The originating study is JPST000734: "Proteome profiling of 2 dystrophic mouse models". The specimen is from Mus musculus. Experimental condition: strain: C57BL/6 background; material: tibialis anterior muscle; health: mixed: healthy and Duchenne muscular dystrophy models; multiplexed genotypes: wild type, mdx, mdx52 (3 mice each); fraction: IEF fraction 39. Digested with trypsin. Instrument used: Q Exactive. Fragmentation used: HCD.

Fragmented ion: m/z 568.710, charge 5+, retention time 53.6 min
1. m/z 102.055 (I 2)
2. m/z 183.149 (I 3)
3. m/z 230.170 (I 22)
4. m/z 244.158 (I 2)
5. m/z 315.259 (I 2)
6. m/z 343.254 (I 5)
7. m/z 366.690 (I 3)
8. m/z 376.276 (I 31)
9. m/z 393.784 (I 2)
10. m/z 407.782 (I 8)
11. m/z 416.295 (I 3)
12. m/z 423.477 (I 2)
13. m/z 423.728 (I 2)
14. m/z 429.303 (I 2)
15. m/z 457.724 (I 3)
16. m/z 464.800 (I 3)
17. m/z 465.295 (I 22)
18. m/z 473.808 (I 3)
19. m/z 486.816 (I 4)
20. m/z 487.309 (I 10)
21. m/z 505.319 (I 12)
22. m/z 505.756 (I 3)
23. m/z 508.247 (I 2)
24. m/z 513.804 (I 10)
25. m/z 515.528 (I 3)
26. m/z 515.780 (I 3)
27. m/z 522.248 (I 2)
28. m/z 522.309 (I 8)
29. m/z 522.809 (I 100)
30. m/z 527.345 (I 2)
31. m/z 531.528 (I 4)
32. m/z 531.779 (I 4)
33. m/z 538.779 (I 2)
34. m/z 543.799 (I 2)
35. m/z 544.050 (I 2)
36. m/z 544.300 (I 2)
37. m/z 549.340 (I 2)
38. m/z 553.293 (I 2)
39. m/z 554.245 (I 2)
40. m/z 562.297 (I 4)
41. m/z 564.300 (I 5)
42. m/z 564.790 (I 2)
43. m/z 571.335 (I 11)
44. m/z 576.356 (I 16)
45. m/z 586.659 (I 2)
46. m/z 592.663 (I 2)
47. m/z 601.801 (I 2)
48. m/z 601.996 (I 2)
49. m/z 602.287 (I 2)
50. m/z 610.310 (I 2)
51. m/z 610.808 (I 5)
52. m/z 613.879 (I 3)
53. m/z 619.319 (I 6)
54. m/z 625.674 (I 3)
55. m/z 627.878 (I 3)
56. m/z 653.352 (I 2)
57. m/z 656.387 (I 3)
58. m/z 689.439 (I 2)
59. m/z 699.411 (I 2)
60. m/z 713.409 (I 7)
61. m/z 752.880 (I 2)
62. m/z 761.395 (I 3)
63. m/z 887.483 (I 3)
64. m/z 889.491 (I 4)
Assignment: [+229.1629]-LNK[+229.1629]DDPIGNINLAM[+15.9949]EIAEK[+229.1629] + a calcium ion in place of two protons (+37.947 Da) (site open) - 90%
Measured neutral mass: 2838.514 Da
Labelled peaks: 102.06 is immonium E, 230.17 is intact tag, 244.16 is y2-H2O^2, 315.26 is a1, 343.25 is b1, 376.28 is y1, 407.78 is b3^2, 429.30 is a2, 465.30 is b4^2, 487.31 is y2-H2O, 505.32 is y2, 513.80 is b5-H2O^2, 522.81 is b5^2, 571.34 is b6^2, 576.36 is y3, 627.88 is b7^2, 656.39 is b8^2, 689.44 is y4, 713.41 is b9^2